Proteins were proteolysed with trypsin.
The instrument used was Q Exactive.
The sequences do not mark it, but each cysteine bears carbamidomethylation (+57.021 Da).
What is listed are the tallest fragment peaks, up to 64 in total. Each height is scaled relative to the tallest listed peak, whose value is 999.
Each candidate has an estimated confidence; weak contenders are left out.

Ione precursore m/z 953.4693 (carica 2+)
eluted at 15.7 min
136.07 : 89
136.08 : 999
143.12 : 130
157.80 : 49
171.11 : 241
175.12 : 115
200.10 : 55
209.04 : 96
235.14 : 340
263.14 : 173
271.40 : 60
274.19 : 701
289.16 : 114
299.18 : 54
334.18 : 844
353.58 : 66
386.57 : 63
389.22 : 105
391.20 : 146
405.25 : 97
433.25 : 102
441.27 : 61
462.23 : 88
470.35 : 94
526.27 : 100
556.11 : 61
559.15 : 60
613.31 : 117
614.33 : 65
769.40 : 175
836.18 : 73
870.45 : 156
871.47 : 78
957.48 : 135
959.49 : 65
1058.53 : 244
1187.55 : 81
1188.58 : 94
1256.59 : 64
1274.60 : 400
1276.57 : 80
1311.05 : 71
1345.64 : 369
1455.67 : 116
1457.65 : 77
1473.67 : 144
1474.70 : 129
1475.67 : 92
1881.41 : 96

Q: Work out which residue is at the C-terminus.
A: R, that is, arginine.

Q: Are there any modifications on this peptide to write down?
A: Nope.

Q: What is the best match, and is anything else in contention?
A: AVYVQASETSTGVSHDVR
Certainty: 99%

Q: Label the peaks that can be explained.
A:
| m/z | ion |
|---|---|
| 136.08 | Y immonium |
| 143.12 | a(2) |
| 171.11 | b(2) |
| 175.12 | y(1) |
| 200.10 | internal-QA |
| 235.14 | internal-VY-CO |
| 263.14 | internal-VY |
| 274.19 | y(2) |
| 334.18 | b(3) |
| 389.22 | y(3) |
| 391.20 | internal-YVQ |
| 405.25 | a(4) |
| 433.25 | b(4) |
| 462.23 | internal-YVQA |
| 526.27 | y(4) |
| 613.31 | y(5) |
| 614.33 | b(6)-H2O |
| 769.40 | y(7) |
| 870.45 | y(8) |
| 957.48 | y(9) |
| 1058.53 | y(10) |
| 1187.55 | y(11) |
| 1256.59 | y(12)-H2O |
| 1274.60 | y(12) |
| 1345.64 | y(13) |
| 1455.67 | y(14)-H2O |
| 1473.67 | y(14) |

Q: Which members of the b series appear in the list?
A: b2, b3 and b4.

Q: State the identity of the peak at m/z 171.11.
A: m/z 171.11 is due to b(2), that is, the first 2 residues (AV), charge 1+.

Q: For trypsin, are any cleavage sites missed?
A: No, none.

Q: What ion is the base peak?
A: The peak at m/z 136.08 is the ion Y immonium, which here means the immonium ion of tyrosine.